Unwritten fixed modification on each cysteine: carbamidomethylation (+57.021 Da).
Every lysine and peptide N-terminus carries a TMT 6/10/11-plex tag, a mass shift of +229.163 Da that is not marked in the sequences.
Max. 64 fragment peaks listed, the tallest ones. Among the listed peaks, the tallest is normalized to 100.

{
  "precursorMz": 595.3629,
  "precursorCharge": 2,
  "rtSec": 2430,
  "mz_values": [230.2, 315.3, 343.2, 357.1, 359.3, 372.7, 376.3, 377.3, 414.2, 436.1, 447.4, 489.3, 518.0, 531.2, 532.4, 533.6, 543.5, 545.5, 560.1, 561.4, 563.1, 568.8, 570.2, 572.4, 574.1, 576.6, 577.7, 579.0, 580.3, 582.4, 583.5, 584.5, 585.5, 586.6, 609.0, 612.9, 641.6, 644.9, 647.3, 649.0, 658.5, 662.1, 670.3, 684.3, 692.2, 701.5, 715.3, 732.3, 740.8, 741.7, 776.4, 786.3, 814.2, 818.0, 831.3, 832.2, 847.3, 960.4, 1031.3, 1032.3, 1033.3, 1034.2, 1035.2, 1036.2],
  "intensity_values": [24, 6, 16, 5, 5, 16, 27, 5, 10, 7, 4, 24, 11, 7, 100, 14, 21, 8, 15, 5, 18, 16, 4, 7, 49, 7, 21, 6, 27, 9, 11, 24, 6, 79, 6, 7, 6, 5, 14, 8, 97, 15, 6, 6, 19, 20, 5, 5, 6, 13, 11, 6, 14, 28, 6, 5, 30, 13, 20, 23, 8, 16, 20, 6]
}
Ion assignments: 376.3 y1 | 532.4 y3 | 647.3 y4 | 776.4 y5 | 847.3 y6 | 343.2 b1 | 414.2 b2 | 543.5 b3 | 658.5 b4 | 715.3 b5 | 359.3 y1-NH3 | 315.3 a1 | 586.6 precursor-H2O++ | 377.3 y1 M+1 | 533.6 y3 M+1
Suggested sequence: LAEDGVK
ID confidence: very strong, 99%
Other possibilities: -
Modified residues: only the fixed ones | Molecular formula: C47[13C]8H94N10[15N]2O16 | Calculated monoisotopic mass: 1188.7120 Da | Mass error: -0.6 ppm | Share of listed intensity explained: 42% | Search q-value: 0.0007 | Precursor neutral mass: 1188.711 Da

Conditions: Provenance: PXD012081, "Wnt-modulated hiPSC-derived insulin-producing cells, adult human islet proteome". Sample species: Homo sapiens. Sample details: run type: fraction series; material: hiPSC-derived pancreatic endocrine cells and adult pancreatic islets (mixed in TMT pool); extract: basic pH reversed-phase peptide fraction. Proteins were subjected to digestion with trypsin. Tandem mass spectra were obtained on Orbitrap Fusion by means of CID fragmentation. Fragment masses are of low resolution, good to about 0.5 m/z.